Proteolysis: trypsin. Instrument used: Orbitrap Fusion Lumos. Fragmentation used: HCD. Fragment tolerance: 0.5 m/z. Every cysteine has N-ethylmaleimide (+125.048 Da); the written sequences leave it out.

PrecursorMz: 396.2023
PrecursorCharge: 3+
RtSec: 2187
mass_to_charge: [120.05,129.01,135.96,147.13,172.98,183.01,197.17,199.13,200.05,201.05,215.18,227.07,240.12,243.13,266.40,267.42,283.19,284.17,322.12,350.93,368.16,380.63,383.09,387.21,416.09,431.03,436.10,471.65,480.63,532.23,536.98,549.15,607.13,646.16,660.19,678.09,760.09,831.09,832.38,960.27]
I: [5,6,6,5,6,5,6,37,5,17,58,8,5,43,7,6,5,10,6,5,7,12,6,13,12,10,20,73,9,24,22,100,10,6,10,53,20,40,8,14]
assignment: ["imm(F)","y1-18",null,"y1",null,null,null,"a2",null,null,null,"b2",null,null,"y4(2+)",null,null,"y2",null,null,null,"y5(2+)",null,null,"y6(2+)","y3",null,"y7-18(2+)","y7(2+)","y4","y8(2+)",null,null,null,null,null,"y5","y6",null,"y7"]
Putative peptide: LLEACTFHK
Chance of being right: 0.99
Chemical formula: C54H83N13O15S | Share of listed intensity explained: 44% | Cleavages seen: 8 of 8 | Measured neutral mass: 1185.585 Da